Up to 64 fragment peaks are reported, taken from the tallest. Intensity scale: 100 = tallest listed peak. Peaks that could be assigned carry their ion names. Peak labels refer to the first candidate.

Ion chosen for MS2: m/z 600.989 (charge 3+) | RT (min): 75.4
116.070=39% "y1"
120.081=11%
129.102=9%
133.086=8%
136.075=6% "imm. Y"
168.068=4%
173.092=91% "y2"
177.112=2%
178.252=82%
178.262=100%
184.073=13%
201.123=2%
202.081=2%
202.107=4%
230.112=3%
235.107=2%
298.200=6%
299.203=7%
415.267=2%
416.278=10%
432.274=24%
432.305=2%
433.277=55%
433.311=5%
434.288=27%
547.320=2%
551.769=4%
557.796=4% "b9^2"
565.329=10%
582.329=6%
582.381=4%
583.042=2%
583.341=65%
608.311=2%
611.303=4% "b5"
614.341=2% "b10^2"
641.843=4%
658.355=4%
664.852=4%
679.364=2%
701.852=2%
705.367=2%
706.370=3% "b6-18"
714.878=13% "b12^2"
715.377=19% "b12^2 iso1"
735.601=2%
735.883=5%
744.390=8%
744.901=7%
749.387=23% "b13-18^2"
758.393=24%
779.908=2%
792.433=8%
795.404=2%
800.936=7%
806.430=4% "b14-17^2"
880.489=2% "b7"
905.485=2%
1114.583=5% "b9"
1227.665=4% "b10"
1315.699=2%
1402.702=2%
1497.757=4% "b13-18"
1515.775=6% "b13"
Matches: {"[Gln->pyro-Glu]-QEEKILRYALSNSIGP": 0.98}
Calculated mass: 1799.9418 Da; Explained intensity: 29%; Backbone bonds with an ion: 8 of 15; Protein match: Nidogen-1 (NID1, P14543); Protein positions: 644-659; Organism: Homo sapiens; Observed mass: 1799.945 Da; Order taken from the database: Q1-I5, L6-R7, Y8-A9, S11-N12

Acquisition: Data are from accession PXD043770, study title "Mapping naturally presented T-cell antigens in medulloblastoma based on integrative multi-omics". Sample organism: Homo sapiens. Recorded for this sample: material: brain tumor tissue; clinical group: medulloblastoma; extract: HLA class II immunoprecipitation (Tü39 and L243). Protease: none. The instrument in this experiment was Orbitrap Fusion Lumos; ions were fragmented by HCD.